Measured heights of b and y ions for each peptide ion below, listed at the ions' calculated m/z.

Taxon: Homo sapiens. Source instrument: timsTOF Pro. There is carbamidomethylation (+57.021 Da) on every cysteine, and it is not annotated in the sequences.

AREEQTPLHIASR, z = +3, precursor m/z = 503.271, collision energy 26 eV
mz=925.474 int=33.8 "b8"
mz=812.390 int=71.4 "b7"
mz=793.468 int=48.1 "y7"
mz=715.337 int=51.1 "b6"
mz=696.415 int=68.4 "y6"
mz=640.833 int=57.9 "y11++"
mz=614.289 int=63.9 "b5"
mz=588.312 int=46.6 "b10++"
mz=583.331 int=51.9 "y5"
mz=531.770 int=52.6 "b9++"
mz=486.231 int=9.0 "b4"
mz=446.272 int=68.4 "y4"
mz=406.698 int=70.7 "b7++"
mz=397.238 int=100.0 "y7++"
mz=333.188 int=66.2 "y3"
mz=292.169 int=81.9 "y5++"
mz=262.151 int=59.4 "y2"

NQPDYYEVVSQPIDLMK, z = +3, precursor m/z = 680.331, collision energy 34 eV
mz=1030.560 int=29.4 "y9"
mz=1009.426 int=36.3 "b8"
mz=931.492 int=58.9 "y8"
mz=910.358 int=39.7 "b7"
mz=844.460 int=49.3 "y7"
mz=781.315 int=13.0 "b6"
mz=716.401 int=100.0 "y6"
mz=619.348 int=70.6 "y5"
mz=618.252 int=34.9 "b5"
mz=506.264 int=68.5 "y4"
mz=422.733 int=74.0 "y7++"
mz=391.237 int=26.7 "y3"
mz=358.704 int=61.6 "y6++"
mz=310.178 int=75.3 "y5++"
mz=278.153 int=34.2 "y2"
mz=243.109 int=78.1 "b2"

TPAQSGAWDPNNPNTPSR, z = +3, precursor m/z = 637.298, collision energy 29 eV
mz=1336.592 int=9.4 "b13"
mz=1239.539 int=1.9 "b12"
mz=1125.496 int=10.6 "b11"
mz=1111.513 int=16.9 "y10"
mz=996.486 int=18.0 "y9"
mz=914.400 int=20.7 "b9"
mz=899.433 int=7.5 "y8"
mz=799.373 int=10.4 "b8"
mz=785.390 int=23.0 "y7"
mz=671.347 int=100.0 "y6"
mz=613.294 int=13.6 "b7"
mz=574.294 int=14.6 "y5"
mz=542.257 int=12.3 "b6"
mz=498.746 int=23.8 "y9++"
mz=485.235 int=40.1 "b5"
mz=460.251 int=21.1 "y4"
mz=398.203 int=22.5 "b4"
mz=393.199 int=9.2 "y7++"
mz=359.204 int=28.8 "y3"
mz=336.177 int=14.6 "y6++"
mz=270.145 int=18.0 "b3"

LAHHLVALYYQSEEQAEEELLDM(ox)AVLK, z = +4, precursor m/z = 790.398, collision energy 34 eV
mz=1181.647 int=34.7 "b10"
mz=1018.583 int=75.3 "b9"
mz=991.984 int=44.7 "b17++"
mz=925.440 int=15.3 "y16++"
mz=918.533 int=24.7 "y8"
mz=855.520 int=34.0 "b8"
mz=805.449 int=45.3 "y7"
mz=742.436 int=40.7 "b7"
mz=692.365 int=60.6 "y6"
mz=591.327 int=14.7 "b10++"
mz=577.338 int=22.7 "y5"
mz=572.330 int=53.3 "b5"
mz=509.795 int=100.0 "b9++"
mz=459.246 int=42.0 "b4"
mz=428.264 int=80.7 "b8++"
mz=322.187 int=66.7 "b3"
mz=260.197 int=27.3 "y2"